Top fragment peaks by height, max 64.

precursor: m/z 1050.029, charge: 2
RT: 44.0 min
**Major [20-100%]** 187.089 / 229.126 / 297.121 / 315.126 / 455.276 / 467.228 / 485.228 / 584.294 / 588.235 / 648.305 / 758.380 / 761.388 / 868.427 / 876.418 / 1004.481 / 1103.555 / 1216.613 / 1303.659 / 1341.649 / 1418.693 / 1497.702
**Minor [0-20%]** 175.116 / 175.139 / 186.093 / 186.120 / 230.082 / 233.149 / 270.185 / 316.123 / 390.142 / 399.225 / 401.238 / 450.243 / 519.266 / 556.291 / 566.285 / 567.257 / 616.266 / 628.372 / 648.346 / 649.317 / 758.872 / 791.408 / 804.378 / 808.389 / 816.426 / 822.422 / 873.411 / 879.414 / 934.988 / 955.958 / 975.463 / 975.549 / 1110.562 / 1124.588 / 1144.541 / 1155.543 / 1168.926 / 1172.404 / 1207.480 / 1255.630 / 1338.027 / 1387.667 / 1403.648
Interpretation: VAVEGQPDSIVQDIENMVR
Confidence: near certain, 99%
Runners-up: none
Modified residues: none
Calculated monoisotopic mass: 2098.0365 Da
Explained intensity: 42%
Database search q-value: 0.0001
Neutral mass: 2098.043 Da
Order taken from the database: V1-V3, N16-V18
Marked peaks: y8+ = 1004.481 | y9+ = 1103.555 | b6+ = 584.294 | y6+ = 761.388 | y11+ = 1303.659 | int EGQ = 315.126 | y7+ = 876.418 | y5+ = 648.305 | y13++ = 758.380 | y10+ = 1216.613 | y12+ = 1418.693 | y13-H2O+ = 1497.702 | b3+ = 270.185 | b4+ = 399.225 | y4+ = 519.266 | b6-H2O+ = 566.285 | y14++ = 822.422 | y17-H2O++ = 955.958 | y1+ = 175.116

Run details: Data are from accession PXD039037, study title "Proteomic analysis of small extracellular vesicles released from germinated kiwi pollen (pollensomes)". The sample material stems from Actinidia chinensis. Recorded for this sample: material: extracellular vesicles from pollen; treatment: germinated pollen; medium: germination medium (10% sucrose, boric acid, calcium nitrate). Protease for the digest: trypsin. The experiment used TripleTOF 6600 as its mass spectrometer.